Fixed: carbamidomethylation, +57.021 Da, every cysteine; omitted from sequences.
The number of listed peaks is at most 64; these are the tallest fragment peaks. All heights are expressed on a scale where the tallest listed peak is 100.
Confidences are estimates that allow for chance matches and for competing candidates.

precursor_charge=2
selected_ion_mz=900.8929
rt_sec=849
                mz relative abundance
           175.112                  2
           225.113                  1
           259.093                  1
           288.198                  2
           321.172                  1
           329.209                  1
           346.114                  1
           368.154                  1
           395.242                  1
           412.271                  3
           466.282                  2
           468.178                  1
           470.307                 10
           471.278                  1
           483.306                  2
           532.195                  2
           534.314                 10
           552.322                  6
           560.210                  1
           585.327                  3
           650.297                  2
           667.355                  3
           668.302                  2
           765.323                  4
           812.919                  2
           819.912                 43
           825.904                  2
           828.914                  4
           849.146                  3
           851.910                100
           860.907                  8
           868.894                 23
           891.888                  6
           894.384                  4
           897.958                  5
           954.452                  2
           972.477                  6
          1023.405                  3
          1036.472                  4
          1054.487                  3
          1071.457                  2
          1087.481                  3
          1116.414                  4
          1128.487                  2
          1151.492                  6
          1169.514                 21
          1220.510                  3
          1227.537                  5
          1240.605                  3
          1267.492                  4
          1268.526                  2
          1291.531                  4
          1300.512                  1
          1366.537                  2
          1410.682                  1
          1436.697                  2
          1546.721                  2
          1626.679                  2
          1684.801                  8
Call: AALRAS[Phospho]DEEEDVM[Oxidation]LR, almost certain, 99%
Modifications: phosphorylation on S6 and oxidation on M13; Formula: C69H118N21O31PS; Monoisotopic mass: 1799.7761 Da; Precursor mass error: -2.7 ppm; Intensity explained: 64%; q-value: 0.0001; Stretches of unproven order: A1-R4, E10-D11
Annotated peaks:
288.198  y2+
534.314  y4+
1036.472  y8+
1151.492  y9+
412.271  b4+
483.306  b5+
650.297  b6+
765.323  b7+
894.384  b8+
1023.405  b9+
1267.492  b11+
1366.537  b12+
1626.679  b14+
470.307  y4-CH4SO+
1220.510  y10-H3PO4+
1291.531  y11-H3PO4+
395.242  b4-NH3+
466.282  b5-NH3+
552.322  b6-H3PO4+
667.355  b7-H3PO4+
1054.487  b10-H3PO4+
1169.514  b11-H3PO4+
851.910  precursor-H3PO4++
868.894  precursor-CH4SO++
891.888  precursor-H2O++
259.093  int(EE)

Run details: Peptides were generated by digestion with trypsin. Spectra from TripleTOF 5600.